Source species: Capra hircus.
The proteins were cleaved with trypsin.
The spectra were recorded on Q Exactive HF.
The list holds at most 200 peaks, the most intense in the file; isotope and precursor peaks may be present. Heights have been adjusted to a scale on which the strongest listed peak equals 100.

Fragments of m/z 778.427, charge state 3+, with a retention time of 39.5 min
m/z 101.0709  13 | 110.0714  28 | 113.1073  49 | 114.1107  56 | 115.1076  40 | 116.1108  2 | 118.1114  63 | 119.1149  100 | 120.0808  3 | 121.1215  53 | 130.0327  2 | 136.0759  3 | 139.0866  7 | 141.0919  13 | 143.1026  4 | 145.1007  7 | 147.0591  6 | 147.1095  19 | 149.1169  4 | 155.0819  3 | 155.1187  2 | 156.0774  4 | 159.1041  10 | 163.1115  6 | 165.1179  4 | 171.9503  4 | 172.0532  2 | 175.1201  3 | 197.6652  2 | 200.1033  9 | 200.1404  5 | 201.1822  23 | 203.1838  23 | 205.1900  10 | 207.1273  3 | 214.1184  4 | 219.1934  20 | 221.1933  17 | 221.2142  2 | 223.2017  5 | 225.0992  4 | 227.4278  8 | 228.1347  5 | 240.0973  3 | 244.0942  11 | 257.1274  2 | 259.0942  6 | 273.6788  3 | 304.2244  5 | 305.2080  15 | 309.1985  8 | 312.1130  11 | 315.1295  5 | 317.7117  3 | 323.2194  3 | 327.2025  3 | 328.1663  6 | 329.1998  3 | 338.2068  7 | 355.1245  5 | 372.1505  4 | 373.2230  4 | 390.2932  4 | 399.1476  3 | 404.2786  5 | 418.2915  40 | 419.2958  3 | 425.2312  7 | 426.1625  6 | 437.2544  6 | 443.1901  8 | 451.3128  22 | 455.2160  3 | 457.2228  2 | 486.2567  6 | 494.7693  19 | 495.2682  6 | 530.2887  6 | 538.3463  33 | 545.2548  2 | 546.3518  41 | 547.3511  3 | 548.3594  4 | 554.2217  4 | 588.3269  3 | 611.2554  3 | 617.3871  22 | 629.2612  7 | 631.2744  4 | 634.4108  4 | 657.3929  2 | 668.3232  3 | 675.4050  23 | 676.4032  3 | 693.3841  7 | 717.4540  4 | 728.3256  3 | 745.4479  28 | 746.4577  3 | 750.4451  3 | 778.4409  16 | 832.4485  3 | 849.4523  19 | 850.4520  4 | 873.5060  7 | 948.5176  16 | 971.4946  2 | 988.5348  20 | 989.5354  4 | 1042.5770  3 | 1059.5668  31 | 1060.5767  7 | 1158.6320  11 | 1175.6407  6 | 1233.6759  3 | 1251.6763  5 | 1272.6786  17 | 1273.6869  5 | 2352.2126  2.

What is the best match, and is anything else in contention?
  [iTRAQ8plex]-LQAQQDAVNIVC[Propionamide]HSK[iTRAQ8plex] - 90%

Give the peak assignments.
101.0709 imm(Q), 110.0714 imm(H), 113.1073 tag reporter, 114.1107 tag reporter, 115.1076 tag reporter, 116.1108 tag reporter, 118.1114 tag reporter, 119.1149 tag reporter, 121.1215 tag reporter, 200.1033 QA internal, 214.1184 VN internal, 228.1347 NI internal, 305.2080 whole tag, 312.1130 C[Propionamide]H internal, 315.1295 QDA internal, 327.2025 VNI internal, 329.1998 y3-H2O²⁺, 338.2068 y3²⁺, 372.1505 QQD internal, 390.2932 a1, 418.2915 b1, 419.2958 b1 isotope, 425.2312 y4²⁺, 451.3128 y1, 538.3463 y2, 546.3518 b2, 547.3511 b2 isotope, 588.3269 y7²⁺, 617.3871 b3, 657.3929 y3-H2O, 675.4050 y3, 676.4032 y3 isotope, 717.4540 a4, 745.4479 b4, 746.4577 b4 isotope, 849.4523 y4, 850.4520 y4 isotope, 873.5060 b5, 948.5176 y5, 971.4946 b6-NH3, 988.5348 b6, 989.5354 b6 isotope, 1059.5668 b7, 1060.5767 b7 isotope, 1158.6320 b8, 1175.6407 y7, 1272.6786 b9, 1273.6869 b9 isotope

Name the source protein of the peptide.
26S proteasome non-ATPase regulatory subunit 4 (PIP5K1A, A0A8C2NHB8), residues 550 to 564 (other genes whose proteins hold it: 1).